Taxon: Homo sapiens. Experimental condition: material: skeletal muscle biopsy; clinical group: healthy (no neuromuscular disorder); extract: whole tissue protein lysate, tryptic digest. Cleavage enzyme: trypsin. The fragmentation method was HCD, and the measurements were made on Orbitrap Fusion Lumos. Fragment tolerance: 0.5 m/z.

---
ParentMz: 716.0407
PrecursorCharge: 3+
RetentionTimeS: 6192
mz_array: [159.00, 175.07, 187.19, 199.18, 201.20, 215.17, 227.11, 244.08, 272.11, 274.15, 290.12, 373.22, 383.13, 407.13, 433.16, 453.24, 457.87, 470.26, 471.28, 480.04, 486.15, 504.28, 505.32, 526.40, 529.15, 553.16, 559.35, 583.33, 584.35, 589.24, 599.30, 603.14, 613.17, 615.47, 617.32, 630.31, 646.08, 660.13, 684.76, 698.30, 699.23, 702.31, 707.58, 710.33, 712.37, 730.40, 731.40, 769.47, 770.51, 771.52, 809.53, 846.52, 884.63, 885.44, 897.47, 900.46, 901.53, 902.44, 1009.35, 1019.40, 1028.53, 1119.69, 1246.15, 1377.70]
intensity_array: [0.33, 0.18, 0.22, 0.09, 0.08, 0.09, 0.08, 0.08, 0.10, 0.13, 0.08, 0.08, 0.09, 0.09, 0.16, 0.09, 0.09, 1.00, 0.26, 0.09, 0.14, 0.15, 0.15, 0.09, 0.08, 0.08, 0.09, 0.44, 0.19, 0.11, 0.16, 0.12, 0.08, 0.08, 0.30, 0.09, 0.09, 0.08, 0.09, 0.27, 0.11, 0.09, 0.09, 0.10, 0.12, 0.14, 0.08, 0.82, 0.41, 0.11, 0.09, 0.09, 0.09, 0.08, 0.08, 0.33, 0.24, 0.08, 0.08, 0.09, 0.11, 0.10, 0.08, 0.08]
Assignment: TLW(+31.99)AILDGTDQMWLPVVR
Confidence: strong
Calculated monoisotopic mass: 2145.0929 Da
Precursor error: +3.4 ppm
Matched intensity: 64%
Backbone bonds with an ion: 13 of 17
Protein: Phosphoglycerate mutase 2 (PGAM2, P15259)
Precursor neutral mass: 2145.100 Da
Ion assignments: 159.00 = imm W; 175.07 = y(1); 187.19 = a(2) or y(3)^2; 215.17 = b(2); 274.15 = y(2); 373.22 = y(3); 433.16 = b(3); 453.24 = y(4)-NH3; 470.26 = y(4); 471.28 = y(4) M+1; 486.15 = b(4)-H2O; 504.28 = b(4); 583.33 = y(5); 584.35 = y(5) M+1; 599.30 = b(5)-H2O; 617.32 = b(5); 710.33 = prec-H2O^3; 712.37 = b(6)-H2O; 730.40 = b(6); 731.40 = b(6) M+1; 769.47 = y(6); 770.51 = y(6) M+1; 900.46 = y(7); 901.53 = y(7) M+1; 1028.53 = y(8); 1377.70 = b(12)